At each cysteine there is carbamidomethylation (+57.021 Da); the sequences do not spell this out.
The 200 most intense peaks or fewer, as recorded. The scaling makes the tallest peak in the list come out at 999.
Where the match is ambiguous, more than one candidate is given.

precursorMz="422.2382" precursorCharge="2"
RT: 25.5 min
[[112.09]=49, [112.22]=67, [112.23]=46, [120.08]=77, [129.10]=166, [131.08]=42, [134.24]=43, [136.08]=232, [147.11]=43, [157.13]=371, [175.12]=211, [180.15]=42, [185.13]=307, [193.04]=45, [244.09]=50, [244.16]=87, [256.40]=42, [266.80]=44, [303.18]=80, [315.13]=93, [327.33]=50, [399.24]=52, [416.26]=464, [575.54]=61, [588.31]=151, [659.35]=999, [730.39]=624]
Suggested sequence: IAAGDIAGR 0.99
Formula: C35H62N12O12 | Monoisotopic mass: 842.4610 Da | Share of listed intensity explained: 75% | Backbone bonds with an ion: 6 of 8 | From protein: RNB-like protein (TPE_1949, S6A0Y4) | Residues: 529-537 | Observed mass: 842.462 Da | Residues the ladder does not order: G4-D5, A7-G8
Ion assignments:
112.09: imm(R-NH3)
157.13: a2
175.12: y1
185.13: b2
244.09: internal-AGD
303.18: y3
315.13: internal-AAGD
416.26: y4
588.31: y6
659.35: y7
730.39: y8

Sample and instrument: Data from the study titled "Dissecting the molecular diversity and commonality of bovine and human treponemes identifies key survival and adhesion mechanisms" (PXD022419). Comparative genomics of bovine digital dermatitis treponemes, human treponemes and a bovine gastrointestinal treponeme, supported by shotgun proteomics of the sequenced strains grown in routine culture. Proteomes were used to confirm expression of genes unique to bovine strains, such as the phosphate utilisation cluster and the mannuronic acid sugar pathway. Sample conditions: organism: Treponema pedis; material: cell pellet. Protease for the digest: trypsin. Source instrument: Q Exactive.